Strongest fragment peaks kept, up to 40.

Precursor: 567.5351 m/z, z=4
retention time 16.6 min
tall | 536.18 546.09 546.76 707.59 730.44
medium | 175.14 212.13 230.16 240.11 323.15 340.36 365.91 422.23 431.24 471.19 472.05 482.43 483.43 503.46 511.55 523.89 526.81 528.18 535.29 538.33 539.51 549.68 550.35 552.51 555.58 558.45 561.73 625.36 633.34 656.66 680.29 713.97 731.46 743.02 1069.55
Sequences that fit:
1) TKAPEKQAPSC[+57.0215]PNKPSDGQAR: secure, 99%
Mods: carbamidomethylation on C11
Share of listed intensity explained: 54%
Taxon: Mus musculus
Order taken from the database: T1-K2, P4-K6, P9-C11, P12-K14, G18-A20
Matched peaks: [(175.14, "y1"), (212.13, "b2-18"), (230.16, "b2"), (365.91, "y7^2"), (431.24, "y4"), (472.05, "y13^3"), (528.18, "y5-18"), (535.29, "y10^2"), (538.33, "y15^3"), (546.09, "y5"), (633.34, "y6"), (656.66, "y18^3"), (680.29, "y19^3"), (707.59, "y13^2"), (730.44, "y7"), (731.46, "y7+i"), (743.02, "y14^2"), (1069.55, "y10")]

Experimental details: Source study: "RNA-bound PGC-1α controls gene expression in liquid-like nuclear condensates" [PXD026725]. The analysed material came from Mus musculus. Cleavage enzyme: trypsin. Low-resolution MS/MS; allow 0.5 m/z on fragment masses.